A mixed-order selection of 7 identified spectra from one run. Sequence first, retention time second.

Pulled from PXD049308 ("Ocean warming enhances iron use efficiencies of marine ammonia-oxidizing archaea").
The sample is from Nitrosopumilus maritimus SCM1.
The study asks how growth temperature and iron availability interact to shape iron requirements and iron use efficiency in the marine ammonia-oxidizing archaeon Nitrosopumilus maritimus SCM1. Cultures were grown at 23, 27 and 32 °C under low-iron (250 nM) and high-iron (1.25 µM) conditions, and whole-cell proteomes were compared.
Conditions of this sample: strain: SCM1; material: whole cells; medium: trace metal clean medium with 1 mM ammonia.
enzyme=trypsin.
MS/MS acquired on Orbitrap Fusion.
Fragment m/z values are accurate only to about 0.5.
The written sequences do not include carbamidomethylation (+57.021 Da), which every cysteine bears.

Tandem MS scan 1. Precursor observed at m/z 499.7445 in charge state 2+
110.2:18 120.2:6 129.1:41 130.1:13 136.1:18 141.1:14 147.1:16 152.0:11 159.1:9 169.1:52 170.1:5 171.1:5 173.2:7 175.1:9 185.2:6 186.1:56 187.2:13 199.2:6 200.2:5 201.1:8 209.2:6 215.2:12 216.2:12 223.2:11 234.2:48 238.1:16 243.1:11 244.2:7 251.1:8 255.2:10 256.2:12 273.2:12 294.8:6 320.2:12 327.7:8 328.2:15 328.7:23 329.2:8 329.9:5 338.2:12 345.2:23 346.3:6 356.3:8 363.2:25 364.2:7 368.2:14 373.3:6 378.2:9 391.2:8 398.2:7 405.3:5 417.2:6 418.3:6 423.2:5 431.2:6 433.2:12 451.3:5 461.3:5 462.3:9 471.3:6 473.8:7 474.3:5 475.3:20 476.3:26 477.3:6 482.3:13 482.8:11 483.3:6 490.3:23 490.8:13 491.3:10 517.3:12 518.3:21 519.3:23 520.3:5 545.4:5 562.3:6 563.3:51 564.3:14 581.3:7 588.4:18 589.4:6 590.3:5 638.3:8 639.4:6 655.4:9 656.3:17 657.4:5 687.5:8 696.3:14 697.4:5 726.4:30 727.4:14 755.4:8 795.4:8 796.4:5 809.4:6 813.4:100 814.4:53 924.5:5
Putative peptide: GQSYSIESK
Reliability: 99%
Close rivals: none
Matched peaks: y7 (813.4) | b2 (186.1) | y7 13C (814.4) | b2-NH3 (169.1) | y5 (563.3) | y2 (234.2) | y1-H2O (129.1) | y6 (726.4) | y4 (476.3) | y3 (363.2) | y3-H2O (345.2) | Y immonium (136.1) | y1 (147.1) | y6 13C (727.4) | y5 13C (564.3) | parent-H2O²⁺ (490.8) | b3 (273.2) | y2-H2O (216.2) | b3-NH3 (256.2) | b3-H2O (255.2) | y7-H2O (795.4) | y3 13C (364.2) | y4 13C (477.3) | y5-H2O (545.4) | y8-NH3 (924.5)
Eluted at 6.8 min

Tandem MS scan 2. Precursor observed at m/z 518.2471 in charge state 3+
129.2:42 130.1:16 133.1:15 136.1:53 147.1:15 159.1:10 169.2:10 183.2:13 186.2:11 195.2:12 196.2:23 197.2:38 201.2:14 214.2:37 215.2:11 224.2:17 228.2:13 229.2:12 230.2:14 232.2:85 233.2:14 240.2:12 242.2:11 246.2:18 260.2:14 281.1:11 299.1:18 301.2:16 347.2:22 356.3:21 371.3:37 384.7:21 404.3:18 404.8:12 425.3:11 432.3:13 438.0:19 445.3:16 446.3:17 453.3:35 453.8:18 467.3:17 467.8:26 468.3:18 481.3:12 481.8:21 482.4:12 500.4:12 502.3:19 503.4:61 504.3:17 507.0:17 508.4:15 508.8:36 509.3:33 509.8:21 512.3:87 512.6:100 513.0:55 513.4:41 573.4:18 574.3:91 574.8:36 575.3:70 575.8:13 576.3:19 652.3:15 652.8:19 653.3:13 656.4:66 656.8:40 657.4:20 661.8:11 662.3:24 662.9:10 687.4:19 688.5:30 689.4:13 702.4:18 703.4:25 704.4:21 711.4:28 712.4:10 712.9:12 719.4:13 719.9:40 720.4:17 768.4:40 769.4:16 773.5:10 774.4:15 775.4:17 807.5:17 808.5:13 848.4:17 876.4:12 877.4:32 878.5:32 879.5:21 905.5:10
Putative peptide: QLYDQHGHAGVDGR
Reliability: 99%
Close rivals: none
Matched peaks: parent-H2O³⁺ (512.6) | y6 (574.3) | y2 (232.2) | y12²⁺ (656.4) | y5 (503.4) | Y immonium (136.1) | y8 (768.4) | a2 (214.2) | y11²⁺ (574.8) | y9²⁺ (453.3) | y7 (711.4) | y3 (347.2) | y7²⁺ (356.3) | y8²⁺ (384.7) | b4-H2O (502.3) | y5 13C (504.3) | y4 (446.3) | y8 13C (769.4) | y13²⁺ (712.9) | b2 (242.2) | y9 (905.5) | y7 13C (712.4)
Eluted at 6.0 min

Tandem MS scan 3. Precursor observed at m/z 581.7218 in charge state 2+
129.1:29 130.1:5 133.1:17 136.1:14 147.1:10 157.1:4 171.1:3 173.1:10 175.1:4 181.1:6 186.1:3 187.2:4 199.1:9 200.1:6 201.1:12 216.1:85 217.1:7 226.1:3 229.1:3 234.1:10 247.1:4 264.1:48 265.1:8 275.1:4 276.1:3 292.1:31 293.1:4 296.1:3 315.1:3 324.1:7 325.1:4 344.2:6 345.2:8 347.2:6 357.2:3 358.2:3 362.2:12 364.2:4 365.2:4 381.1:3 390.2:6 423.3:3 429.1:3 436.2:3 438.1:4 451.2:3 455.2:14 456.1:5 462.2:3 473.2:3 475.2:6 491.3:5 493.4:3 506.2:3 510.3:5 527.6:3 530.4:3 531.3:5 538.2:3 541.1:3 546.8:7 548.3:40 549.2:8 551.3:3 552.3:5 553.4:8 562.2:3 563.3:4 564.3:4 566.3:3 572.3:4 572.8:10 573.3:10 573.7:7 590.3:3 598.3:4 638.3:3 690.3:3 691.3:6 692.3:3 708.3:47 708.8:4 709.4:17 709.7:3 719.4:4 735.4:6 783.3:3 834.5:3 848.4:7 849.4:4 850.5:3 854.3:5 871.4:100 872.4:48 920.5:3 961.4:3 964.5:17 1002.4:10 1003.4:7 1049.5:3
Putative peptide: CMYCGEQSK
Reliability: 99%
Close rivals: none
Matched peaks: y7 (871.4) | y7 13C (872.4) | a2 (264.1) | y6 (708.3) | y5 (548.3) | b2 (292.1) | y1-H2O (129.1) | a1 (133.1) | Y immonium (136.1) | b3 (455.2) | y3 (362.2) | y8 (1002.4) | parent-H2O²⁺ (572.8) | y1 (147.1) | y2 (234.1) | y5 13C (549.2) | y3-NH3 (345.2) | y8 13C (1003.4) | y3-H2O (344.2) | y6-NH3 (691.3) | y7-NH3 (854.3) | y4 (491.3) | y5-NH3 (531.3) | b3 13C (456.1) | y6-H2O (690.3) | b6-H2O (783.3) | y5-H2O (530.4) | y6-NH3 13C (692.3)
Eluted at 5.6 min

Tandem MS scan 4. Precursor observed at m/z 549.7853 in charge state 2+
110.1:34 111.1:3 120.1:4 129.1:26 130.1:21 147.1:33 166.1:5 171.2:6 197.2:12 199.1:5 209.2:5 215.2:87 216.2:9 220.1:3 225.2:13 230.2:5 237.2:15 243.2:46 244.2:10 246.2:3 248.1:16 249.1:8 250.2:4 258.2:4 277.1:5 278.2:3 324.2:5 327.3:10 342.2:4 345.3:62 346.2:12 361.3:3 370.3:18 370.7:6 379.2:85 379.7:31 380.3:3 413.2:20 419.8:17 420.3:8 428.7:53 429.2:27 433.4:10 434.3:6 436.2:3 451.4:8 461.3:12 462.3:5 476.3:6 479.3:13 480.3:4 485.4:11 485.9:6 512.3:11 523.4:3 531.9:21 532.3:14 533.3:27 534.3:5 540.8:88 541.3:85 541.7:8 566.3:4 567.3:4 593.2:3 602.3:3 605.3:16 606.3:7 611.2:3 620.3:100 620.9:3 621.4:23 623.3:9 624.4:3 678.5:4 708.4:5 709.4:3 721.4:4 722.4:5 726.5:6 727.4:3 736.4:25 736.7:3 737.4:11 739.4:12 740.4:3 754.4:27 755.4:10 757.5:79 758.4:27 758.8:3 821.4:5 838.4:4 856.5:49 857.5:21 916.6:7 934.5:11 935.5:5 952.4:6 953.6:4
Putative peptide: EIVHSGMPTK
Reliability: 99%
Close rivals: none
Matched peaks: y6 (620.3) | parent-H2O²⁺ (540.8) | a2 (215.2) | y7²⁺ (379.2) | y7 (757.5) | y3 (345.3) | y8²⁺ (428.7) | y8 (856.5) | b2 (243.2) | H immonium (110.1) | y1 (147.1) | y7 13C (758.4) | b7 (754.4) | y5 (533.3) | y1-H2O (129.1) | b7-H2O (736.4) | y8 13C (857.5) | b6-H2O (605.3) | y2 (248.1) | b2-H2O (225.2) | b4 (479.3) | y7-H2O (739.4) | b4-H2O (461.3) | y9²⁺ (485.4) | b9-H2O (934.5) | y3-H2O (327.3) | b7 13C (755.4) | b6 (623.3) | a4 (451.4) | b6-H2O 13C (606.3) | b9 (952.4) | y4 (476.3) | a7 (726.5) | b3-H2O (324.2) | y5 13C (534.3) | y2-H2O (230.2) | b9-H2O 13C (935.5) | b4 13C (480.3) | b5 (566.3) | b9 13C (953.6) | b3 (342.2) | y8-H2O (838.4) | y6-H2O (602.3) | b6 13C (624.4)
Eluted at 6.5 min

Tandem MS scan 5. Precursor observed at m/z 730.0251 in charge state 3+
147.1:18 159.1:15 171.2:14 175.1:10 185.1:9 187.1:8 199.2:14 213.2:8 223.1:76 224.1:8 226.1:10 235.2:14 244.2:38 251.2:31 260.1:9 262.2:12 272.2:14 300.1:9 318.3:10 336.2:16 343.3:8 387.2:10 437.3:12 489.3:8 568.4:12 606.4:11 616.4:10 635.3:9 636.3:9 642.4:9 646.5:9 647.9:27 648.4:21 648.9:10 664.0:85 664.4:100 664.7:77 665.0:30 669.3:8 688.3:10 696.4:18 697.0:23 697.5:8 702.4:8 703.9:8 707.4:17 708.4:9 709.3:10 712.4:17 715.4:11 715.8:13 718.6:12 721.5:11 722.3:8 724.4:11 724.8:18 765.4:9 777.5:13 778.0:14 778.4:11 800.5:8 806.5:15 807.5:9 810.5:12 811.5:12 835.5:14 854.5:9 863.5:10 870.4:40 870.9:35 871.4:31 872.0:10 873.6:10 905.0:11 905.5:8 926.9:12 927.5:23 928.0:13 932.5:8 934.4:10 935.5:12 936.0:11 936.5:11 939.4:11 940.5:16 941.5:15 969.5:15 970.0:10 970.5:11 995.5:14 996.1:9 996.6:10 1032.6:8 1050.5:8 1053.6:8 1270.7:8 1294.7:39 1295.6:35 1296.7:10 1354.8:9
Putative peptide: TPHIADMKPGGNYVMNSLDK
Reliability: 99%
Close rivals: none
Matched peaks: y18³⁺ (664.4) | y16²⁺ (870.4) | y12 (1294.7) | y2-H2O (244.2) | y12 13C (1295.6) | y12²⁺ (647.9) | y1 (147.1) | y6 (707.4) | b3 (336.2) | y7 (806.5) | y8 (969.5) | b2 (199.2) | y18²⁺ (995.5) | a2 (171.2) | y14²⁺ (777.5) | y2 (262.2) | y17²⁺ (926.9) | b6²⁺ or b3-H2O (318.3) | b6 (635.3) | y6 13C (708.4) | y7 13C (807.5)
Eluted at 26.1 min

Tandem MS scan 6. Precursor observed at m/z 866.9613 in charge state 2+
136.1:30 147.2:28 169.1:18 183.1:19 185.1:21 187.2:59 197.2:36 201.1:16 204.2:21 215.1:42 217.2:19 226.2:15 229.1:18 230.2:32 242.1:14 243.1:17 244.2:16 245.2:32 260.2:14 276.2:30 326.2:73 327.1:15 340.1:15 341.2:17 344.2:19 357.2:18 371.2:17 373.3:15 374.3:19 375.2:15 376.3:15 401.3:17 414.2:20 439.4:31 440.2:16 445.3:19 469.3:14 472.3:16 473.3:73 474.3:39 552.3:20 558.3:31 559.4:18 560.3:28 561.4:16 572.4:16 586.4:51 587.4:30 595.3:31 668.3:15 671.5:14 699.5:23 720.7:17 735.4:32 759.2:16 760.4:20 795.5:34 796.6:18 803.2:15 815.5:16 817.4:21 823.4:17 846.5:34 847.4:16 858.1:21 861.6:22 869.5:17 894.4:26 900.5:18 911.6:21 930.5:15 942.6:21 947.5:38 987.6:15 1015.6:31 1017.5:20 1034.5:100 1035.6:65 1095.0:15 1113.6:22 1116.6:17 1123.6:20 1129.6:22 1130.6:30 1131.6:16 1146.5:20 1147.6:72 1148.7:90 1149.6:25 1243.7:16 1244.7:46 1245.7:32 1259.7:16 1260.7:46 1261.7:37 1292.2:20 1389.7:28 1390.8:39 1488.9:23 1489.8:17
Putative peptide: FPVEIISTGNDSVNLK
Reliability: 99%
Close rivals: none
Matched peaks: y10 (1034.5) | b4 or y4 (473.3) | b3-H2O (326.2) | y11 (1147.6) | y10 13C (1035.6) | b5 (586.4) | y12 (1260.7) | y9 (947.5) | y12 13C (1261.7) | y8 (846.5) | b2 (245.2) | a5 (558.3) | y11-NH3 (1130.6) | y1 (147.2) | y5 (560.3) | y13 (1389.7) | y14 (1488.9) | b6 (699.5) | y11-H2O (1129.6) | parent-H2O²⁺ (858.1) | y10-NH3 (1017.5) | a4 (445.3) | y3 (374.3) | a2 (217.2) | b3 (344.2) | y3-NH3 (357.2) | b8-H2O (869.5) | y14 13C (1489.8) | y12-NH3 or b12-NH3 (1243.7) | y11-NH3 13C (1131.6) | y8 13C (847.4) | a6 (671.5) | y2-H2O (242.1) | y2 (260.2)
Eluted at 34.8 min

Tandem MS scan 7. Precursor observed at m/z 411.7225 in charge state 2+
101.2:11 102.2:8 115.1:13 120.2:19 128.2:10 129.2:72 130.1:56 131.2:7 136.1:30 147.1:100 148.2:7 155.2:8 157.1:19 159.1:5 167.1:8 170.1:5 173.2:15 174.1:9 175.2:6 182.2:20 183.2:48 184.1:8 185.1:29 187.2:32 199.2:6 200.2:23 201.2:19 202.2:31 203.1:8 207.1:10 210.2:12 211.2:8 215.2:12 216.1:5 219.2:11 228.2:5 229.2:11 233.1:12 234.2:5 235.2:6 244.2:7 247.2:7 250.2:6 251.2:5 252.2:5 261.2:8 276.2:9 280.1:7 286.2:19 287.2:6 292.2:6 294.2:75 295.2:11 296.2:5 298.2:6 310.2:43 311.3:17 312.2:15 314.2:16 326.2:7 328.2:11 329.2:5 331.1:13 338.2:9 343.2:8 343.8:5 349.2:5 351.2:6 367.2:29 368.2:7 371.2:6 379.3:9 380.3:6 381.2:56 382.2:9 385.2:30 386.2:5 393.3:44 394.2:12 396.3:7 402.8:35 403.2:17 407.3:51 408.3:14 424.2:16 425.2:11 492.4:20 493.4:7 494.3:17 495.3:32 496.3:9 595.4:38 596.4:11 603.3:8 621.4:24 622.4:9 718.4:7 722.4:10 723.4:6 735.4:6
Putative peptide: SNEVVFK
Reliability: 99%
Close rivals: none
Matched peaks: y1 (147.1) | y2 (294.2) | y1-H2O (129.2) | y3 (393.3) | parent-H2O²⁺ (402.8) | b2 (202.2) | b2-NH3 (185.1) | y5 (621.4) | y4 (492.4) | F immonium (120.2) | b3-NH3 (314.2) | b3 (331.1) | y3 13C (394.2) | y5 13C (622.4) | y2-H2O (276.2) | y5-H2O (603.3) | y4 13C (493.4) | y6-NH3 (718.4) | y6 (735.4)
Eluted at 10.0 min